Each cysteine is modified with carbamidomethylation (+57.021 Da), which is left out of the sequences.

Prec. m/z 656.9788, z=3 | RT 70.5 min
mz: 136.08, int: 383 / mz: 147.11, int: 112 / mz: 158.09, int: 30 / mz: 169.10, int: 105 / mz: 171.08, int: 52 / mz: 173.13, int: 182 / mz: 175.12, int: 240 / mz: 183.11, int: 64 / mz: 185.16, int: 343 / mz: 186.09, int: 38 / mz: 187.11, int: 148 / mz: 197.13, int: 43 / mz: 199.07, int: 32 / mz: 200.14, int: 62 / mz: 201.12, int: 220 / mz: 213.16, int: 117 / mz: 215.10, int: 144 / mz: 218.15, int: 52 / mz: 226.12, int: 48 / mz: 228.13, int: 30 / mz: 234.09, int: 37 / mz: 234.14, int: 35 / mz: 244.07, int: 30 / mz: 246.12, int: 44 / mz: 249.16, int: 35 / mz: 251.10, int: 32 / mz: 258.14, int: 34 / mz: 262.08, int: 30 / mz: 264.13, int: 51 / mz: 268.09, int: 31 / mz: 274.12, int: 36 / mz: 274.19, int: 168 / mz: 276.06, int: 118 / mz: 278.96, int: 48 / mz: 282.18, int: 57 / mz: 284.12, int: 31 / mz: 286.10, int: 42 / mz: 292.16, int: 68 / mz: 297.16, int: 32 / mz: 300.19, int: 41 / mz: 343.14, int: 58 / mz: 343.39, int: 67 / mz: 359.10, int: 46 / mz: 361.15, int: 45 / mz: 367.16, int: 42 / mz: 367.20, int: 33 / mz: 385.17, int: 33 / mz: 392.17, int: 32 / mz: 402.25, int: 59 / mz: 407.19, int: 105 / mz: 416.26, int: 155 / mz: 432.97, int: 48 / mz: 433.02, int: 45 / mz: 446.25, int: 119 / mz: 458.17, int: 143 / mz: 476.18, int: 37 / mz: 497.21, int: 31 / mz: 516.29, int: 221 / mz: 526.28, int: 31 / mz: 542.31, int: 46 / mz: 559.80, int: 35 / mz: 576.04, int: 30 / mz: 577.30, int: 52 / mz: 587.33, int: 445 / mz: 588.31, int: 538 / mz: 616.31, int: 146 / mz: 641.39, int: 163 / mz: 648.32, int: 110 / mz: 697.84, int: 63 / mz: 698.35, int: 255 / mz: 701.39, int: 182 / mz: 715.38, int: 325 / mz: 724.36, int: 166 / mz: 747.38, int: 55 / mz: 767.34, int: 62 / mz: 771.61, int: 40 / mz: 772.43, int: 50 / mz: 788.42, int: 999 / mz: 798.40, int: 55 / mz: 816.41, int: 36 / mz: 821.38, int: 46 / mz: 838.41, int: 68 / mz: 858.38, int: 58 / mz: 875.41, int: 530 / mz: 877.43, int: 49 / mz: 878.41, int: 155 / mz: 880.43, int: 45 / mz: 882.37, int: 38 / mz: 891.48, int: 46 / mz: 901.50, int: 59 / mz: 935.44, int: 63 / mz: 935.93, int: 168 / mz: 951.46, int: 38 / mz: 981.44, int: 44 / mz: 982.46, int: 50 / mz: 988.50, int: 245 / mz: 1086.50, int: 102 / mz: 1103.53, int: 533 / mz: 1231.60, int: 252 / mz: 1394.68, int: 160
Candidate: VDCTVYKDICQANQVR
ID confidence: confident
Also possible: none in contention
Mods: only the fixed ones
Monoisotopic mass: 1967.9193 Da
Intensity explained: 52%
Bonds covered: 14 of 15
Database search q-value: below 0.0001
Ion assignments: 136.08 = imm Y | 158.09 = y1-NH3 | 173.13 = internal-TV-CO | 175.12 = y1 | 183.11 = internal-TV-H2O | 186.09 = internal-AN | 187.11 = a2 | 200.14 = internal-QV-CO | 201.12 = internal-TV | 215.10 = b2 | 228.13 = internal-QV | 234.09 = internal-CT-CO | 244.07 = internal-CT-H2O | 262.08 = internal-CT | 274.12 = internal-IC | 274.19 = y2 | 276.06 = internal-DC | 292.16 = internal-YK | 343.14 = internal-CTV-H2O | 361.15 = internal-CTV | 402.25 = y3 | 407.19 = internal-YKD | 458.17 = b4-H2O | 476.18 = b4 | 516.29 = y4 | 587.33 = y5 | 616.31 = y10++ | 697.84 = y11++ | 698.35 = y6-NH3 | 715.38 = y6 | 747.38 = y12++ | 858.38 = y7-NH3 | 875.41 = y7 | 935.44 = y15++ | 981.44 = b8 | 988.50 = y8 | 1086.50 = y9-NH3 | 1103.53 = y9 | 1231.60 = y10 | 1394.68 = y11

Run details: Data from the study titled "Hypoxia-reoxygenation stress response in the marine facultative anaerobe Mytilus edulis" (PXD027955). The sample analysed here came from Mytilus edulis. Sample details: material: digestive gland mitochondria; extract: phosphoprotein enrichment; treatment: normoxic control. The proteins underwent trypsin digestion. Mass spectrometer used: Q Exactive.